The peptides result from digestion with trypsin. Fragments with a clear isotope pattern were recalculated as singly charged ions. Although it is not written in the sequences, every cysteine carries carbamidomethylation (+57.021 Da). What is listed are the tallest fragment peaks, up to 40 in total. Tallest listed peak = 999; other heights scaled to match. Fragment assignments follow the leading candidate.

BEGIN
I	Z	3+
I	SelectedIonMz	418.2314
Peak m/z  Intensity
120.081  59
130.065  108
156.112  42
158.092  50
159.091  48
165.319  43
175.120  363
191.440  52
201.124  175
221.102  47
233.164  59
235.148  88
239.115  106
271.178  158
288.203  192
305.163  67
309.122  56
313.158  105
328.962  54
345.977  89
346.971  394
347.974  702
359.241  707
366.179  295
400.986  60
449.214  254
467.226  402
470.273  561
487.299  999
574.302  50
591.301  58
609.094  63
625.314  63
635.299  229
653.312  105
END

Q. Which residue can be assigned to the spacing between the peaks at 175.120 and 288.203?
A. With a residue mass of 113.084, leucine or isoleucine (L/I) matches the gap of 113.083.

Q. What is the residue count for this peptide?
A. It contains 10 residues.

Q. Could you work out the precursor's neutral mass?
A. 1251.672 Da, from (m/z − 1.00728) × 3.

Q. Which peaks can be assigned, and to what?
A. y1 (175.12); y2 (288.20); y3 (359.24); y4 (487.30); b3 (366.18); b4 (467.23); b5 (653.31); y1-17 (158.09); y2-17 (271.18); y4-17 (470.27); b4-18 (449.21); b5-18 (635.30); a2 (201.12); a5 (625.31); int HT-18 (221.10); int HT (239.12); imm(W) (159.09)

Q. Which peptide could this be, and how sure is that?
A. DIHTWIQAIR (99%)

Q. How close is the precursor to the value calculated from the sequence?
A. The expected m/z is 418.2314, making the error 0.0 ppm.